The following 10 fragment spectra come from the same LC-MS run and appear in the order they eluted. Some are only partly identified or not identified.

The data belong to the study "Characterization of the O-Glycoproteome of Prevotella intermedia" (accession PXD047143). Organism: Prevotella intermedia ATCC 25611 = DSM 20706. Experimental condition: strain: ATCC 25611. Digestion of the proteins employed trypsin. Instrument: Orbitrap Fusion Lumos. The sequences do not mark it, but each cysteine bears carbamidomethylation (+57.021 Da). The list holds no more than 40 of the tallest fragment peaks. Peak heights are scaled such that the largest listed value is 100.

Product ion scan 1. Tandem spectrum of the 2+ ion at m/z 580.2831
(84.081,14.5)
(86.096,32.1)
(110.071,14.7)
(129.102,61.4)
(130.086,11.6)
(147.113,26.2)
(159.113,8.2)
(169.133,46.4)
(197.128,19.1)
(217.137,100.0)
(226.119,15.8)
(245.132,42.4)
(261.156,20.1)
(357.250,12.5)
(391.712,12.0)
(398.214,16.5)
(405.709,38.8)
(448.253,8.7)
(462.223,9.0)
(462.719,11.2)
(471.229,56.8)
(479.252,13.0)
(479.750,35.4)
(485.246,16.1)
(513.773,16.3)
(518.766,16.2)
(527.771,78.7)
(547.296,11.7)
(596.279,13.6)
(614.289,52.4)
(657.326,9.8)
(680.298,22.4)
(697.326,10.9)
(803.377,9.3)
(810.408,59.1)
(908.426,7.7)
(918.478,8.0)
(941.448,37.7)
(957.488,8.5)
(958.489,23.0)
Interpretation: no peptide assigned

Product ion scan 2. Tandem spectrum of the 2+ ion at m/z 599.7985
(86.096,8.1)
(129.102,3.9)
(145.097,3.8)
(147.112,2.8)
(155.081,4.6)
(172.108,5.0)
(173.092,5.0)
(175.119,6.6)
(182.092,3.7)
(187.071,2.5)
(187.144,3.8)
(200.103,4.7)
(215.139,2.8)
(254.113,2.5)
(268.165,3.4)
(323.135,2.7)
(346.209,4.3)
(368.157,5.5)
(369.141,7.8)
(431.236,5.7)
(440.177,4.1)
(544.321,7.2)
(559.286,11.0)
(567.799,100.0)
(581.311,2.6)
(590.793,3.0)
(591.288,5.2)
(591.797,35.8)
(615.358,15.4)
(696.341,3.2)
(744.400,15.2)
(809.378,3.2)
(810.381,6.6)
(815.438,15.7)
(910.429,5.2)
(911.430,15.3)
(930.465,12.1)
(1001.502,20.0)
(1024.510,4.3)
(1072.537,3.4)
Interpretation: RFTM[Oxidation]EEITR (prob. 60%) or something else (prob. 40%)
Annotation: L/I immonium (86.10), y(1) (175.12), p-CH4SO²⁺ (567.80), p-H2O²⁺ (590.79), p-NH3²⁺ (591.29)

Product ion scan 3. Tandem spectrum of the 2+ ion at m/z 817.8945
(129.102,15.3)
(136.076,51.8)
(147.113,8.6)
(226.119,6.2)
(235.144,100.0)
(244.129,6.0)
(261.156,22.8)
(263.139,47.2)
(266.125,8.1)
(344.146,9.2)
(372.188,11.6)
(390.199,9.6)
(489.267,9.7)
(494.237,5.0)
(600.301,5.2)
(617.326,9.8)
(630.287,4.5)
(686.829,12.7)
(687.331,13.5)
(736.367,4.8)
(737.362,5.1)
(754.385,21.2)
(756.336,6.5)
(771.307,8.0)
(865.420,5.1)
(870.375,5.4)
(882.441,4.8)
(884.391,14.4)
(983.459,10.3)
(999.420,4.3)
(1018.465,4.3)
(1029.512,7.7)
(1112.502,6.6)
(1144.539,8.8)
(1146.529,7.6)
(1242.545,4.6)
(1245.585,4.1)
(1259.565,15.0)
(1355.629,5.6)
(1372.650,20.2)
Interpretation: YVLDDFQHQVENK (prob. 99%)
Mods: none
Annotation: y(1)-H2O (129.10), Y immonium (136.08), y(1) (147.11), a(2) (235.14), y(2)-NH3 (244.13), y(2) (261.16), b(2) (263.14), int QH (266.13), int LDD (344.15), y(3)-H2O (372.19), y(3) (390.20), y(4) (489.27), int HQVE (494.24), y(5)-NH3 (600.30), y(5) (617.33), y(10)²⁺ (630.29), y(11)²⁺ (686.83), y(11)²⁺+i (687.33), y(12)²⁺ (736.37), y(6)-NH3 (737.36), y(6) (754.39), y(7)-NH3 (865.42), y(7) (882.44), b(8) (1018.47), y(8) (1029.51), y(9) (1144.54), b(9) (1146.53), y(10)-NH3 (1242.55), b(10) (1245.59), y(10) (1259.57), y(11)-NH3 (1355.63), y(11) (1372.65)

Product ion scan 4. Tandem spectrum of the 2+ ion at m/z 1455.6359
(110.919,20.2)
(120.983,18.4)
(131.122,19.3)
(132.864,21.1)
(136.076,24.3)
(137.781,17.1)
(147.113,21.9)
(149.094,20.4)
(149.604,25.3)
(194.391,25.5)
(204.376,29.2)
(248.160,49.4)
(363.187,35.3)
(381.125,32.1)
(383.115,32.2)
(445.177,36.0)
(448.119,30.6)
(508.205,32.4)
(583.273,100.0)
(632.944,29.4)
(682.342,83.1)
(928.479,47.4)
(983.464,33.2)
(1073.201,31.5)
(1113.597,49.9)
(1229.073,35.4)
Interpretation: YEQSYNTTYSENSDDGKFVVGYDTK (prob. 90%)
Mods: none
Annotation: Y immonium (136.08), y(1) (147.11), y(2) (248.16), y(3) (363.19), b(4) (508.21), y(5) (583.27), y(6) (682.34), y(8) (928.48), y(10) (1113.60)

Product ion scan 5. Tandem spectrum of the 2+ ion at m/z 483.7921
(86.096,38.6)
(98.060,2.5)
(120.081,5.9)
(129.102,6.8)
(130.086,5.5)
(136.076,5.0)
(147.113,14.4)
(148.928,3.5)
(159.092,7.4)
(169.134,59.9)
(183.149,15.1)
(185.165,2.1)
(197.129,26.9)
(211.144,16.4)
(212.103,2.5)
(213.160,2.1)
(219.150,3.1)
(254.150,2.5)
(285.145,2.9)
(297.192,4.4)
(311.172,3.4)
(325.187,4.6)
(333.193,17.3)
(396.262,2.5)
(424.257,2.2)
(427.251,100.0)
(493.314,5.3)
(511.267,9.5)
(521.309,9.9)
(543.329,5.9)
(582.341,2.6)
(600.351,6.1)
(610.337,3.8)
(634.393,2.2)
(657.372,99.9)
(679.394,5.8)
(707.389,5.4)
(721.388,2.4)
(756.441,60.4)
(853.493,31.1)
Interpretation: IPVGGPLWK (prob. 99%)
Mods: none
Annotation: L/I immonium (86.10), y(1)-H2O (129.10), y(1)-NH3 (130.09), y(1) (147.11), W immonium (159.09), int PV-CO (169.13), a(2) (183.15), int PV (197.13), b(2) (211.14), int GGP (212.10), int PVG (254.15), int PVGG (311.17), int GGPL (325.19), y(2) (333.19), a(5) (396.26), b(5) (424.26), y(8)²⁺ (427.25), a(6) (493.31), b(6) (521.31), y(4) (543.33), y(5) (600.35), b(7) (634.39), y(6) (657.37), y(7) (756.44), y(8) (853.49)

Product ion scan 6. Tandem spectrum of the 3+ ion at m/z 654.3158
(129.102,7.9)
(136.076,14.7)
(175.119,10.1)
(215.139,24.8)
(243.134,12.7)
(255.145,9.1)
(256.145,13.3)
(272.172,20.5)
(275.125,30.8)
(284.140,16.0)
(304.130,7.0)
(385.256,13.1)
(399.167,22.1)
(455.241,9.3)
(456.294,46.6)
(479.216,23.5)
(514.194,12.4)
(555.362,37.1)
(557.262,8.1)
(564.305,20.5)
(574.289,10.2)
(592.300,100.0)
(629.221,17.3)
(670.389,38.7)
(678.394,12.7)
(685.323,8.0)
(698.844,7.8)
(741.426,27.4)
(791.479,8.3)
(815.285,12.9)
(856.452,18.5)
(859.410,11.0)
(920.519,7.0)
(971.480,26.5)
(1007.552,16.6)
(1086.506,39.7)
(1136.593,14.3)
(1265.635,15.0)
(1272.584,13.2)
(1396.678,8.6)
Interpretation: HHGFIPWDDDADVALPR (prob. 99%)
Mods: none
Annotation: y(1) (175.12), y(2)-NH3 (255.15), int PW-CO (256.15), y(2) (272.17), b(2) (275.13), int PW (284.14), y(3) (385.26), int PWD (399.17), int HGFI (455.24), y(4) (456.29), b(4) (479.22), int PWDD (514.19), y(5) (555.36), a(5) (564.31), b(5)-H2O (574.29), b(5) (592.30), int PWDDD (629.22), y(6) (670.39), y(12)²⁺ (685.32), y(7) (741.43), y(8) (856.45), y(9) (971.48), y(10) (1086.51), y(11) (1272.58)

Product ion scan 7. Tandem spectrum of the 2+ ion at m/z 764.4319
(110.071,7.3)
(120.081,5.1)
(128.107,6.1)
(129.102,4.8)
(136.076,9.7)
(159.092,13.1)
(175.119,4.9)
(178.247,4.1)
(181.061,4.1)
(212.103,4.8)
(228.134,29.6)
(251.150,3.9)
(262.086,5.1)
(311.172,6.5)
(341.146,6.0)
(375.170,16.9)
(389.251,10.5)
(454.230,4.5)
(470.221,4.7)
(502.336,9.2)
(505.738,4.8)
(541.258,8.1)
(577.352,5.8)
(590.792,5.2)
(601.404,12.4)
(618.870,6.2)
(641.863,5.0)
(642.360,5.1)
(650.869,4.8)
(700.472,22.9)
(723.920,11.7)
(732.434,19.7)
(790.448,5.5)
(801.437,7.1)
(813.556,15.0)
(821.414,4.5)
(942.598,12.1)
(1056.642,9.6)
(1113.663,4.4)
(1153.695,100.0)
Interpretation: LNM[Oxidation]PNEIVVITLR (prob. 99%)
Mods: oxidation on M3
Annotation: y(1) (175.12), int PN (212.10), b(2) (228.13), int NM[Oxidation] (262.09), b(3)-CH4SO (311.17), int PNE (341.15), b(3) (375.17), y(3) (389.25), int PNEI (454.23), y(4) (502.34), y(10)²⁺ (577.35), y(5) (601.40), y(11)-CH4SO²⁺ (618.87), y(11)-H2O²⁺ (641.86), y(11)-NH3²⁺ (642.36), y(11)²⁺ (650.87), y(6) (700.47), p-CH4SO²⁺ (732.43), y(7) (813.56), y(8) (942.60), y(9) (1056.64), y(10) (1153.70)

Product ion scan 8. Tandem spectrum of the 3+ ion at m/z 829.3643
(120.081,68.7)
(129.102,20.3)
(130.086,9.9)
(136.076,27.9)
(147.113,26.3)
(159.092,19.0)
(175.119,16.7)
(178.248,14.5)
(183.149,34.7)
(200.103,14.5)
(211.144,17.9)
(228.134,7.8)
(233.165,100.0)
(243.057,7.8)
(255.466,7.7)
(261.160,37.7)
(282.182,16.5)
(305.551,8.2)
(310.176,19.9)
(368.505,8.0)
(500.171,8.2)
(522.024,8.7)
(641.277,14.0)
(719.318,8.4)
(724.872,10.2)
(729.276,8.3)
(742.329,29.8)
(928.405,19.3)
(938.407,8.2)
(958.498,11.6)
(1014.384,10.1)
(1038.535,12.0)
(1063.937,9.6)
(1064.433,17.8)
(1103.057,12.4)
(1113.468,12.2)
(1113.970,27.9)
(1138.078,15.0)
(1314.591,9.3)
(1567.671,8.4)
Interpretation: FIVDDENSHDTVWWTSDEYK (prob. 90%)
Mods: none
Annotation: F immonium (120.08), y(1)-H2O (129.10), y(1)-NH3 (130.09), Y immonium (136.08), y(1) (147.11), W immonium (159.09), a(2) (233.17), b(2) (261.16), y(2) (310.18), y(5) (641.28), b(6) (719.32), y(6) (742.33), y(7) (928.41), y(17)²⁺ (1063.94), y(17)²⁺+i (1064.43), y(18)²⁺ (1113.47), y(18)²⁺+i (1113.97), y(10) (1314.59)

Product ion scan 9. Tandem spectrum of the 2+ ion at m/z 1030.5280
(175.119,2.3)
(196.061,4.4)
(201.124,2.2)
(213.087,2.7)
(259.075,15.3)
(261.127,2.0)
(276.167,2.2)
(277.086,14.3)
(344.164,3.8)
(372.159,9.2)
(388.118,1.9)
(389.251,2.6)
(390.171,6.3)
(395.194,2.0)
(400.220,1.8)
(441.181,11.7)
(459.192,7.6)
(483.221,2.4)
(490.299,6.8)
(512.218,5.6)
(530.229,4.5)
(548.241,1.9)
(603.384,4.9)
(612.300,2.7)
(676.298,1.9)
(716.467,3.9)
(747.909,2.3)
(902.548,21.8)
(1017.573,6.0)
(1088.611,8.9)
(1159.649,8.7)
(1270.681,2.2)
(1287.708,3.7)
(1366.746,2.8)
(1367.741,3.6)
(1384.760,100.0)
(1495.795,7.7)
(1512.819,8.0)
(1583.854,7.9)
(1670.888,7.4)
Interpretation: EM[Oxidation]LSAQPQAADWLLTLTR (prob. 99%)
Mods: oxidation on M2
Annotation: y(1) (175.12), int LS (201.12), b(2)-CH4SO (213.09), b(2)-H2O (259.08), int M[Oxidation]L (261.13), y(2) (276.17), b(2) (277.09), b(3)-H2O (372.16), y(3) (389.25), b(3) (390.17), int LSAQ (400.22), b(4)-H2O (459.19), int PQAAD (483.22), y(4) (490.30), b(5)-H2O (530.23), b(5) (548.24), y(5) (603.38), b(6)-CH4SO (612.30), b(6) (676.30), y(6) (716.47), y(13)-H2O²⁺ (747.91), y(7) (902.55), y(8) (1017.57), y(9) (1088.61), y(10) (1159.65), y(11)-NH3 (1270.68), y(11) (1287.71), y(12)-H2O (1366.75), y(12)-NH3 (1367.74), y(12) (1384.76), y(13)-NH3 (1495.80), y(13) (1512.82), y(14) (1583.85), y(15) (1670.89)

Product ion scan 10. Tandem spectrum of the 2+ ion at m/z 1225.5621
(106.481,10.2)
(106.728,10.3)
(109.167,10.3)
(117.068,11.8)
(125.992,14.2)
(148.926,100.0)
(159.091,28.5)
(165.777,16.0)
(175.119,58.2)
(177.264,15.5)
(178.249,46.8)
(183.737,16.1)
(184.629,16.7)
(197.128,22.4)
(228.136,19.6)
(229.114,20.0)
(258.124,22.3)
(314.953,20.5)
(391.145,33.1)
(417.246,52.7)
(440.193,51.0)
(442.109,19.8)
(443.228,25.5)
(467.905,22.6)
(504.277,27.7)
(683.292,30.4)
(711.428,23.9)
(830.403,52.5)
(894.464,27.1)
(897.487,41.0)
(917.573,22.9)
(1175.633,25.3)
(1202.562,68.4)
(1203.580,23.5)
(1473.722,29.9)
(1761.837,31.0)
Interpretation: [Gln->pyro-Glu]-QAAWWGM[Oxidation]FGTLSGLDNPDELSR (prob. 90%)
Mods: cyclisation to pyroglutamate on the N-terminus and oxidation on M7
Annotation: W immonium (159.09), y(1) (175.12), int WGM[Oxidation] (391.15), b(4) (440.19), y(4) (504.28), b(6) (683.29), y(7) (830.40), y(11) (1202.56), y(14) (1473.72)